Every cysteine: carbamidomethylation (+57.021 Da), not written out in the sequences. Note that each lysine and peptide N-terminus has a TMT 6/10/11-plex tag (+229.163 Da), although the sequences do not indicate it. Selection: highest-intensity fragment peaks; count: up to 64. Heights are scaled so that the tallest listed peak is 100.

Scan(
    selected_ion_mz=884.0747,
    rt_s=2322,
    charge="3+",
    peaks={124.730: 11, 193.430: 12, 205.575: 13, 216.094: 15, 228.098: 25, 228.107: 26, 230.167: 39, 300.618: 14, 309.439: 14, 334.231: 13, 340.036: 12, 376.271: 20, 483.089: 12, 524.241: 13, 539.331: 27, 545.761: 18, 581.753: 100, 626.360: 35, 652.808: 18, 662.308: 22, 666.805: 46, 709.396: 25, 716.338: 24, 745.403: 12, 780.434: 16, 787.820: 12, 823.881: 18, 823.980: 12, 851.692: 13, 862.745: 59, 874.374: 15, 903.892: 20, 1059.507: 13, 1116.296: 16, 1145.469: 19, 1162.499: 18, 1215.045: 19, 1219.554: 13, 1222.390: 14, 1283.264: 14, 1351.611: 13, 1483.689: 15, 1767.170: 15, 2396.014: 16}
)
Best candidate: STEDRDNDVAVTNCAM(ox)SYK (prob. 0.99)
Modified residues: oxidation on M16 | Chemical formula: C102[13C]8H178N28[15N]2O41S2 | Theoretical neutral mass: 2649.2416 Da | Error: -14.8 ppm | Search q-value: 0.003 | Organism: Mus musculus | Observed mass: 2649.202 Da | Specificity: one end was not made by the enzyme | Residues the ladder does not order: S1-D4, R5-N7, V9-A10, T12-N13, A15-M16
Fragment matches: cleaved tag (230.167), y1 (376.271), b7 2+ (524.241), y2 (539.331), b8 2+ (581.753), y3 (626.360), b4 (662.308), b10 2+ (666.805), y4-CH4SO (709.396), b11 2+ (716.338), y5-CH4SO (780.434), b13 2+ (823.881), precursor-CH4SO 3+ (862.745), b14 2+ (903.892), b8-NH3 (1145.469), b8 (1162.499), y8 (1219.554)

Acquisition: The sample originates from Mus musculus. Experimental condition: run type: fraction series; material: striatum; mixed conditions: vehicle + L-dopa and sitagliptin + L-dopa; fraction: fraction 01. Proteolysis: trypsin. Peptides were fragmented with HCD and the spectra were recorded on Orbitrap Exploris 240.